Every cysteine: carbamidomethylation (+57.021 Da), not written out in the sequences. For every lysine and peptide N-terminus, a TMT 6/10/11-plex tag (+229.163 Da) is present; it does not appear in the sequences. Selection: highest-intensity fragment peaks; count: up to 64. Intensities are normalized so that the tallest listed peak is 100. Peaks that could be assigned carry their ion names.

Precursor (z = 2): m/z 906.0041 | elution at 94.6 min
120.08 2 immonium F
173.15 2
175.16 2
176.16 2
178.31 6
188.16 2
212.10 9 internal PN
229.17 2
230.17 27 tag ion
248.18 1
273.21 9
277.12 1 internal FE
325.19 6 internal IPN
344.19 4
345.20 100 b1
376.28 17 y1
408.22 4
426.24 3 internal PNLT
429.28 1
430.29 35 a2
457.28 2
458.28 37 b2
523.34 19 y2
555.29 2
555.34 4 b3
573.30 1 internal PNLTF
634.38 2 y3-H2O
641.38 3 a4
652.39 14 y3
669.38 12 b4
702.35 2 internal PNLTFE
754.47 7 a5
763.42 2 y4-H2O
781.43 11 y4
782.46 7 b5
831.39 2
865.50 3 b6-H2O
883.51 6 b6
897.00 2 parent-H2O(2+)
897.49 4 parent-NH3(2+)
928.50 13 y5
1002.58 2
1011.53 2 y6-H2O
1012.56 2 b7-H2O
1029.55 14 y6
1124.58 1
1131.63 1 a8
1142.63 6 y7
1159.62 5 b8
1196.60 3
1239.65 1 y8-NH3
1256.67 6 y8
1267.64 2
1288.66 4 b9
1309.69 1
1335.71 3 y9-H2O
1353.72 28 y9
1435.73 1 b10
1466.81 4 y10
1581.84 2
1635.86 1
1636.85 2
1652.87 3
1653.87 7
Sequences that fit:
1. DIPNLTFEEFK: 99%
Mods: only the fixed ones
Elemental formula: C79[13C]8H133N15[15N]2O24
Calculated mass: 1809.9918 Da
Error: +1.0 ppm
Intensity explained: 87%
Bonds covered: 10 of 10
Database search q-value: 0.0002
Precursor neutral mass: 1809.994 Da
Stretches of unproven order: none

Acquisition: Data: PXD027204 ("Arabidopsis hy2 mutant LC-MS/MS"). Species of origin: Arabidopsis thaliana. The sample: strain: Col-4; material: seedlings; genotype: wild type; medium: half-strength Murashige and Skoog, 1% sucrose, agar; fraction: 5. Proteins were cut into peptides with trypsin. Instrument: Orbitrap Fusion Lumos, HCD.